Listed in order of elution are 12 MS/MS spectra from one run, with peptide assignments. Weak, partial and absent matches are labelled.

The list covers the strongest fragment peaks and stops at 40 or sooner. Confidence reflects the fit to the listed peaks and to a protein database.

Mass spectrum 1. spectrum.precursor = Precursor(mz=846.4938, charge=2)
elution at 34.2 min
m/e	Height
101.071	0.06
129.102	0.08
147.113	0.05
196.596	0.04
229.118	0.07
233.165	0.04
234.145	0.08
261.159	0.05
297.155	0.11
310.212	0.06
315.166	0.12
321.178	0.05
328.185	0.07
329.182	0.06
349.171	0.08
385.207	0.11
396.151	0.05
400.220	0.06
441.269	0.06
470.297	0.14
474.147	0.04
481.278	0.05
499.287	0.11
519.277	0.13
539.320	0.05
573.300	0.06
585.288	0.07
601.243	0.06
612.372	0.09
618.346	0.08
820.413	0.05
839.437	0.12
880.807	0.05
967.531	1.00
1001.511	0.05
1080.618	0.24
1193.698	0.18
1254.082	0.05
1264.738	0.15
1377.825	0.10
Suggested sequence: VSQLALLPQGRPE[Methyl]AAK
Assignment confidence: 35%
Alternatives: anything else (prob. 65%)
Measured neutral mass: 1690.973 Da
Marked peaks: 967.531 y9 | 1080.618 y10 | 1193.698 y11 | 1264.738 y12 | 315.166 b3 | 297.155 b3-H2O | 499.287 b5 | 1377.825 y13 | 612.372 b6 | 129.102 y1-H2O | 101.071 imm. Q | 400.220 int SQLA | 329.182 int SQL | 147.113 y1 | 481.278 b5-H2O

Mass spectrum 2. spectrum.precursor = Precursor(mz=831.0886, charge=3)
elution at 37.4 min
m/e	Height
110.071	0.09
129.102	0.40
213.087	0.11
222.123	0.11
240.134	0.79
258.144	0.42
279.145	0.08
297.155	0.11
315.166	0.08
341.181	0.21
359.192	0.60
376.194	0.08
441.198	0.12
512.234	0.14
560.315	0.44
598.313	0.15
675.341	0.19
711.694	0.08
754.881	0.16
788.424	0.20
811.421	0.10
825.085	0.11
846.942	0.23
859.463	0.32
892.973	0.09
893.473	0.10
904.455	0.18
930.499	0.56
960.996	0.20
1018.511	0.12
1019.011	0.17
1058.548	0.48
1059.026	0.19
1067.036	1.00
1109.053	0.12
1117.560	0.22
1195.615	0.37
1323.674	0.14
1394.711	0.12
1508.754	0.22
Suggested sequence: EKTPDLDAINAQHQAALDALNSR
Assignment confidence: 99%
Alternatives: none found
Elemental formula: C104H171N33O38 | Measured neutral mass: 2490.244 Da
Marked peaks: 1067.036 y20++ | 240.134 b2-H2O | 359.192 b3 | 930.499 y9 | 1058.548 y10 | 560.315 y5 | 258.144 b2 | 1195.615 y11 | 859.463 y8 | 846.942 y16++ | 1117.560 y21++ | 1508.754 y14 | 341.181 b3-H2O | 960.996 y18++ | 788.424 y7 | 675.341 y6 | 904.455 y17++ | 1019.011 y19++ 13C | 754.881 y14++ | 598.313 y11++ | 1323.674 y12 | 512.234 int PDLDA | 1018.511 y19++ | 1109.053 y21-NH3++ | 441.198 int PDLD | 1394.711 y13 | 825.085 p-H2O+++ | 297.155 int LNS-H2O | 213.087 int PD | 811.421 y15++ | 110.071 imm. H | 711.694 y20+++ | 315.166 int LNS | 376.194 y3

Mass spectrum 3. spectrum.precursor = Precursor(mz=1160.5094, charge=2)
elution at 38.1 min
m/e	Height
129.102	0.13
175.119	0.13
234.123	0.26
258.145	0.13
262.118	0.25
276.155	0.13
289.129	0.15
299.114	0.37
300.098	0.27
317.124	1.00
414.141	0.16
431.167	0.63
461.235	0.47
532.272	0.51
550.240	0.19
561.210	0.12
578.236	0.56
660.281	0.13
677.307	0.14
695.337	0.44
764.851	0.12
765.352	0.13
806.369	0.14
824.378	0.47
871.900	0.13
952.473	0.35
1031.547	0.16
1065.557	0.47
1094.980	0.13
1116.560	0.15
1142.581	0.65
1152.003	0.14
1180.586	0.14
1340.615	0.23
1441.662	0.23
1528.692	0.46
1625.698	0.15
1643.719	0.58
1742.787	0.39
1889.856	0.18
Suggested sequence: NW[Oxidation]NFVDSTC[Carbamidomethyl]DLKEYAGQEK
Assignment confidence: 75%
Alternatives: anything else (prob. 25%)
Measured neutral mass: 2319.004 Da
Marked peaks: 317.124 b2 | 431.167 b3 | 1643.719 y14 | 578.236 b4 | 532.272 y5 | 1065.557 y9 | 461.235 y4 | 824.378 y7 | 1528.692 y13 | 695.337 y6 | 1742.787 y15 | 299.114 b2-H2O | 952.473 y8 | 300.098 b2-NH3 | 234.123 int NF-CO | 262.118 int NF | 1340.615 y11 | 1441.662 y12 | 550.240 a4 | 1889.856 y16 | 414.141 b3-NH3 | 289.129 a2 | 1625.698 b13 | 1152.003 p-NH3++ | 1180.586 y10 | 806.369 y7-H2O | 677.307 b5 | 765.352 y13++ 13C | 276.155 y2 | 871.900 y15++ | 258.145 y2-H2O | 660.281 b5-NH3 | 1094.980 y18-NH3++ | 129.102 y1-H2O | 561.210 b4-NH3 | 764.851 y13++

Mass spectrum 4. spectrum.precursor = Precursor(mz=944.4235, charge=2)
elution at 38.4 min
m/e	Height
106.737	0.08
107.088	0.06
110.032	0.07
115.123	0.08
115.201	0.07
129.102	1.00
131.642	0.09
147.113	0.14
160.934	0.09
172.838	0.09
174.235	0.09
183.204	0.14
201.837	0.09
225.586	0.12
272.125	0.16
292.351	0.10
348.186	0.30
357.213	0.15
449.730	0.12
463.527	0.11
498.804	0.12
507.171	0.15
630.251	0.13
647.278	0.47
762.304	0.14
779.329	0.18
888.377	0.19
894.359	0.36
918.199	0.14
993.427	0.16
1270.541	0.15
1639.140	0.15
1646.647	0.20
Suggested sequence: IKDFDEFVDNW[Oxidation]DNSK
Assignment confidence: 70%
Alternatives: anything else (prob. 30%)
Measured neutral mass: 1886.832 Da
Marked peaks: 129.102 y1-H2O | 647.278 y5-H2O | 894.359 y7 | 348.186 y3 | 1646.647 y13 | 779.329 y6 | 993.427 y8 | 357.213 b3 | 507.171 int DFDE | 147.113 y1 | 762.304 y6-NH3

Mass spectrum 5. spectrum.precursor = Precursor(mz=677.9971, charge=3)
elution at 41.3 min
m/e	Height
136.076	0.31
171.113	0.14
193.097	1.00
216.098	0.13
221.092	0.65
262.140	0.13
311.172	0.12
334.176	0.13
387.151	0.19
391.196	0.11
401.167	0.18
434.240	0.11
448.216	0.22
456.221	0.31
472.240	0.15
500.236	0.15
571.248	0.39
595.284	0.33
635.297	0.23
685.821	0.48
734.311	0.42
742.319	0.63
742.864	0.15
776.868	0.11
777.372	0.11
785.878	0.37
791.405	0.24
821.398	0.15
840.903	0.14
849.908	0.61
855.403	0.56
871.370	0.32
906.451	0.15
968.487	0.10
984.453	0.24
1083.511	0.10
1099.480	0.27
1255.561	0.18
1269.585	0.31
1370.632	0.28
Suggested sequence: GYLGASLTGLDLHYN[Deamidated]GHDK
Assignment confidence: 99%
Alternatives: none found
Elemental formula: C90H134N24O30 | Measured neutral mass: 2030.969 Da
Marked peaks: 193.097 a2 | 221.092 b2 | 849.908 y16++ | 685.821 y12++ | 734.311 y6 | 571.248 y5 | 785.878 y14++ | 871.370 y7 | 136.076 imm. Y | 1269.585 y11 | 456.221 y4 | 1370.632 y12 | 1099.480 y9 | 984.453 y8 | 635.297 y11++ | 906.451 y17++ | 821.398 y15++ | 840.903 y16-H2O++ | 171.113 int LG | 334.176 b3 | 262.140 y2 | 216.098 int GAS | 777.372 y14-NH3++ | 391.196 b4 | 776.868 y14-H2O++

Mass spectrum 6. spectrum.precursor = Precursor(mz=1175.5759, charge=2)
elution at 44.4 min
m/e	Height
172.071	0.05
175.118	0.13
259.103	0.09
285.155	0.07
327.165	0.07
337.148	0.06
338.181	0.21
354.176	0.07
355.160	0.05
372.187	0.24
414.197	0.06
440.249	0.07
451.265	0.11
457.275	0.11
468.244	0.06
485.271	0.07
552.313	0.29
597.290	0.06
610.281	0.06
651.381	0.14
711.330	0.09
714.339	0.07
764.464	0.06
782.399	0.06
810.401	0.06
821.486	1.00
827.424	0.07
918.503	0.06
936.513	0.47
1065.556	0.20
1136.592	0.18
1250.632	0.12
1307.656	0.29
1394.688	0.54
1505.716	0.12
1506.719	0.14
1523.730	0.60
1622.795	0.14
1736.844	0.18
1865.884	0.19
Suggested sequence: LSNGIENVESGNAEN[Deamidated]GIVTIYR
Assignment confidence: 99%
Alternatives: none found
Elemental formula: C99H160N28O38 | Measured neutral mass: 2349.137 Da
Marked peaks: 821.486 y7 | 1523.730 y14 | 1394.688 y13 | 936.513 y8 | 1307.656 y12 | 552.313 y4 | 372.187 b4 | 338.181 y2 | 1065.556 y9 | 1865.884 y17 | 1136.592 y10 | 1736.844 y16 | 651.381 y5 | 1622.795 y15 | 1506.719 y14-H2O 13C | 175.118 y1 | 1505.716 y14-H2O | 1250.632 y11 | 451.265 y3 | 457.275 a5 | 259.103 int SNG | 711.330 b7-NH3 | 285.155 int NGI | 354.176 b4-H2O | 827.424 b8 | 485.271 b5 | 918.503 y8-H2O | 597.290 b6-NH3 | 764.464 y6 | 810.401 b8-NH3 | 468.244 b5-NH3 | 414.197 int NGIE | 355.160 b4-NH3 | 172.071 int NG

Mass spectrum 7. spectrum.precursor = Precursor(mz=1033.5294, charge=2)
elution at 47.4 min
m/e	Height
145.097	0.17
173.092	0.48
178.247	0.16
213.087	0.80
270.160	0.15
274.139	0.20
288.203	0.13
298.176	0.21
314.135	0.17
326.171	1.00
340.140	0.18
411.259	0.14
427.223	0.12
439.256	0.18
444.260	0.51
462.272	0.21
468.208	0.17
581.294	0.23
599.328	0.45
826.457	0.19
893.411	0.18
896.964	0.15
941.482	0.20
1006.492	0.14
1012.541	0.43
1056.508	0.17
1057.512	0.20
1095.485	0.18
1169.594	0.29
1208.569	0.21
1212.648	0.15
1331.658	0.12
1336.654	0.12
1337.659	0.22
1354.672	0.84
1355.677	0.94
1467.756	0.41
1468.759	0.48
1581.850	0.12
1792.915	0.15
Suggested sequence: TATPDIIGQLDDNIHW[Oxidation]IK
Assignment confidence: 70%
Alternatives: anything else (prob. 30%)
Measured neutral mass: 2065.044 Da
Marked peaks: 326.171 int PDI | 213.087 int PD | 444.260 y3-H2O | 173.092 b2 | 599.328 y4 | 1169.594 y9 | 581.294 b6-H2O | 1337.659 y11-NH3 | 462.272 y3 | 1057.512 y8 13C | 941.482 y7 | 274.139 b3 | 826.457 y6 | 439.256 int PDII | 340.140 int HW[Oxidation] | 314.135 int TPD | 1056.508 y8 | 468.208 b5-H2O | 145.097 a2 | 896.964 y15++ | 1792.915 y15

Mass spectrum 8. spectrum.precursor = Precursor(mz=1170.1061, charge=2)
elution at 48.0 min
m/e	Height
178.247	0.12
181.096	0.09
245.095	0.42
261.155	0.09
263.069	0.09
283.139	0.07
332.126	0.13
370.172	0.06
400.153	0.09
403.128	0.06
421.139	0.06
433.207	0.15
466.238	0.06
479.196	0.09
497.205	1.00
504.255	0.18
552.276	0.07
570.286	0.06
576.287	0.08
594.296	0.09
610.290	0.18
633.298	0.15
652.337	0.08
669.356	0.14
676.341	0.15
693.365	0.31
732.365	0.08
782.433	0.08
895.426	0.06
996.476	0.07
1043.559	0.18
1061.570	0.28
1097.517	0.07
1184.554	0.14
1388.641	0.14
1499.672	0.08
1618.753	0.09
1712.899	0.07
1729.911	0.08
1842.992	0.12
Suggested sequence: QLHSQVPATVPANSSIVLPM[Oxidation]SF
Assignment confidence: 90%
Alternatives: none found
Elemental formula: C104H167N27O32S | Measured neutral mass: 2338.198 Da
Marked peaks: 497.205 y4 | 245.095 int PM[Oxidation] | 693.365 b6 | 1061.570 b10 | 610.290 y5 | 1043.559 b10-H2O | 676.341 b6-NH3 | 433.207 y4-CH4SO | 332.126 int PM[Oxidation]S | 1842.992 b18 | 594.296 b5 | 400.153 y3 | 479.196 y4-H2O | 1729.911 b17 | 576.287 b5-H2O | 283.139 int PAN | 1712.899 b17-NH3 | 570.286 int PANSSI | 370.172 int PANS | 466.238 b4

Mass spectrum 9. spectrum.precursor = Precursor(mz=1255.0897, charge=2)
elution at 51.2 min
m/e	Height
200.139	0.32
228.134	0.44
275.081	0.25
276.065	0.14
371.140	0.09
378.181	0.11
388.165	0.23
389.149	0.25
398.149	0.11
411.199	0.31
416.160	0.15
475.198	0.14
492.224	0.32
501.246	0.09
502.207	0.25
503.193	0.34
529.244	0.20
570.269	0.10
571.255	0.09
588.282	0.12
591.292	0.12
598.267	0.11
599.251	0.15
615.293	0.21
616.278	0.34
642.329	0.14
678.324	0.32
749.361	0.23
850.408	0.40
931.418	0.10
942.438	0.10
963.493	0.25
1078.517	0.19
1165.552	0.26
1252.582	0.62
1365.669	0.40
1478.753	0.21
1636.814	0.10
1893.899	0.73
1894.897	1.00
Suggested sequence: NLC[Carbamidomethyl]N[Deamidated]IPC[Carbamidomethyl]SALLSSDITASVNC[Carbamidomethyl]AK
Assignment confidence: 90%
Alternatives: none found
Elemental formula: C102H173N29O38S3 | Species: Gallus gallus | Measured neutral mass: 2508.165 Da
Marked peaks: 1894.897 y18 13C | 1893.899 y18 | 1252.582 y12 | 228.134 b2 | 1365.669 y13 | 850.408 y8 | 616.278 b5 | 503.193 b4 | 678.324 y6 | 492.224 y4 | 200.139 a2 | 1165.552 y11 | 389.149 int LC[Carbamidomethyl]N[Deamidated] | 963.493 y9 | 275.081 int NC[Carbamidomethyl] | 388.165 b3 | 749.361 y7 | 1478.753 y14 | 529.244 int PC[Carbamidomethyl]SAL | 1078.517 y10 | 599.251 b5-NH3 | 416.160 int PC[Carbamidomethyl]SA | 276.065 int C[Carbamidomethyl]N[Deamidated] | 475.198 y4-NH3 | 642.329 int PC[Carbamidomethyl]SALL | 588.282 a5 | 591.292 y5 | 378.181 y3 | 598.267 b5-H2O | 1636.814 y16 | 371.140 b3-NH3

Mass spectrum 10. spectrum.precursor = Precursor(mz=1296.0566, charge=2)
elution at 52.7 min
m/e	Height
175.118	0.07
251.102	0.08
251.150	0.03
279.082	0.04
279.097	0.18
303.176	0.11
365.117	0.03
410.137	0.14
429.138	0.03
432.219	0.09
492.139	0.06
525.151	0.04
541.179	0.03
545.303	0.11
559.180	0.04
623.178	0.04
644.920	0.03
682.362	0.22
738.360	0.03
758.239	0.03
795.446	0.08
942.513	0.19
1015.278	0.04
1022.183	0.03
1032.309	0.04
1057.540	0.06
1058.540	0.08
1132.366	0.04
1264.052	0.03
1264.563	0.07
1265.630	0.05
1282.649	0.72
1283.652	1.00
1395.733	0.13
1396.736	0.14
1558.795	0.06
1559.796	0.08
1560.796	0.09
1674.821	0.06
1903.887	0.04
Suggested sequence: DYMMM[Oxidation]DNDYLPQDFLHLEQR with an M+1 precursor
Assignment confidence: 95%
Alternatives: none found
Elemental formula: C112H164N28O37S3 | Measured neutral mass: 2590.099 Da (M+1 peak)
Marked peaks: 1283.652 y10 13C | 1282.649 y10 | 682.362 y5 | 942.513 y7 | 279.097 b2 | 1396.736 y11 13C | 410.137 b3 | 1395.733 y11 | 303.176 y2 | 545.303 y4 | 1560.796 y12 13C2 | 432.219 y3 | 251.102 a2 | 1058.540 y8 13C | 1559.796 y12 13C | 795.446 y6 | 175.118 y1 | 492.139 int M[Oxidation]DND | 1057.540 y8 | 1558.795 y12 | 1265.630 y10-NH3 | 525.151 int MMM[Oxidation]D | 1015.278 b8-NH3 | 1032.309 b8 | 279.082 int MM[Oxidation] | 251.150 int LH | 541.179 b4

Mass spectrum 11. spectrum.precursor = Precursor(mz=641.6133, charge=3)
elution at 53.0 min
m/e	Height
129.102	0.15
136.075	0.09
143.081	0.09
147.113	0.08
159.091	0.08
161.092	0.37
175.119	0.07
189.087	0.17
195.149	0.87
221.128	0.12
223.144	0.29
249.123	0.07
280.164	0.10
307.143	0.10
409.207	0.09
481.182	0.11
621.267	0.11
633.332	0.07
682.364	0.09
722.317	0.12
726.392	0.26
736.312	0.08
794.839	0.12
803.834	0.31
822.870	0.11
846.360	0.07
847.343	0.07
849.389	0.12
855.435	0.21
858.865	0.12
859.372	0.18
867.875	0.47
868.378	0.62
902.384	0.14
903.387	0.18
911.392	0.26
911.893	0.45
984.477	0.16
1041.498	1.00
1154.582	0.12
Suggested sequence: TSGAYTLNDILNEWC[Carbamidomethyl]K with a calcium ion in place of two protons (+37.947 Da) (unlocalised)
Assignment confidence: 90%
Alternatives: none found
Measured neutral mass: 1921.818 Da
Marked peaks: 868.378 y14++ 13C | 867.875 y14++ | 911.893 y15++ 13C | 161.092 a2 | 911.392 y15++ | 859.372 y14-NH3++ | 189.087 b2 | 129.102 y1-H2O | 902.384 y15-H2O++ | 849.389 y6 | 722.317 y11++ | 794.839 y12-H2O++ | 858.865 y14-H2O++ | 307.143 y2 | 136.075 imm. Y | 147.113 y1 | 736.312 y5 | 159.091 imm. W

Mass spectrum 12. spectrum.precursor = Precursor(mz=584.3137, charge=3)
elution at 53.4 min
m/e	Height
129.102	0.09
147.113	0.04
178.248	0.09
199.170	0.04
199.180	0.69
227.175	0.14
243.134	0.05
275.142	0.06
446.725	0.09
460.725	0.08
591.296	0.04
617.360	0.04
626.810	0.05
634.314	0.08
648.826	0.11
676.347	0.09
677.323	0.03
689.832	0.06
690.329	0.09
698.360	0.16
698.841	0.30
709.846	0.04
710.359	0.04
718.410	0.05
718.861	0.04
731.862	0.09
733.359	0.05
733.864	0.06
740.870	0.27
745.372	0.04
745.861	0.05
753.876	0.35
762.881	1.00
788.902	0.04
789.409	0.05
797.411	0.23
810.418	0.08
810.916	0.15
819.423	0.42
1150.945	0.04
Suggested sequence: IIEVAINEITAITGQK and a calcium ion in place of two protons (+37.947 Da), position not fixed by the fragments
Assignment confidence: 40%
Alternatives: anything else (prob. 60%)
Measured neutral mass: 1749.919 Da
Marked peaks: 762.881 y14++ | 199.180 a2 | 819.423 y15++ | 753.876 y14-H2O++ | 698.360 y13++ | 810.916 y15-NH3++ | 227.175 b2 | 648.826 y12++ | 129.102 y1-H2O | 810.418 y15-H2O++ | 243.134 int IE | 718.410 y7 | 617.360 y6 | 147.113 y1

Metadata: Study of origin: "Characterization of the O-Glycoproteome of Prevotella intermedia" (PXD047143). The sample analysed here came from Prevotella intermedia ATCC 25611 = DSM 20706. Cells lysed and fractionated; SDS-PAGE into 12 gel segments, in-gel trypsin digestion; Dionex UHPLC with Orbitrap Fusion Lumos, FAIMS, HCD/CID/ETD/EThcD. Sample details: strain: ATCC 25611. Protease: trypsin. Run on Orbitrap Fusion Lumos.